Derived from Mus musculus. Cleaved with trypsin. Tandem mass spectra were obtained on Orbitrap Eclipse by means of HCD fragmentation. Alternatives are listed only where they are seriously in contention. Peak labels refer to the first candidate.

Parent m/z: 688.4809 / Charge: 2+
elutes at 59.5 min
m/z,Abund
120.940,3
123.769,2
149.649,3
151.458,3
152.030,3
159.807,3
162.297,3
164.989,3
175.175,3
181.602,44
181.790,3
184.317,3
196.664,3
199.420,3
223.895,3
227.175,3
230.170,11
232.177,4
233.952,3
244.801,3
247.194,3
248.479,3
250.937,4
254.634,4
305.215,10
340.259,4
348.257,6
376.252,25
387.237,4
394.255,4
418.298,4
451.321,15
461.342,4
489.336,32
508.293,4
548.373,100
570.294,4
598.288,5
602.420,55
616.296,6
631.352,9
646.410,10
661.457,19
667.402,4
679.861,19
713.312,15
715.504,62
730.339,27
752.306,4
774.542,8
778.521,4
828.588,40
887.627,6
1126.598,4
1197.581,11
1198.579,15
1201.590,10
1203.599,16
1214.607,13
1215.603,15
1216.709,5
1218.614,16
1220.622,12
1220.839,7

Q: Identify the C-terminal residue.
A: Lysine, i.e. K.

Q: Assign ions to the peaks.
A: {"227.175": "internal LL", "305.215": "tag ion", "340.259": "internal LLI", "348.257": "a1", "376.252": "b1", "451.321": "y1", "461.342": "a2", "489.336": "b2", "548.373": "y2", "602.420": "b3", "661.457": "y3", "715.504": "b4", "774.542": "y4", "828.588": "b5", "887.627": "y5"}

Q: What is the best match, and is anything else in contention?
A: [TMTpro]-ALLIIPK[TMTpro]
Probability: 0.99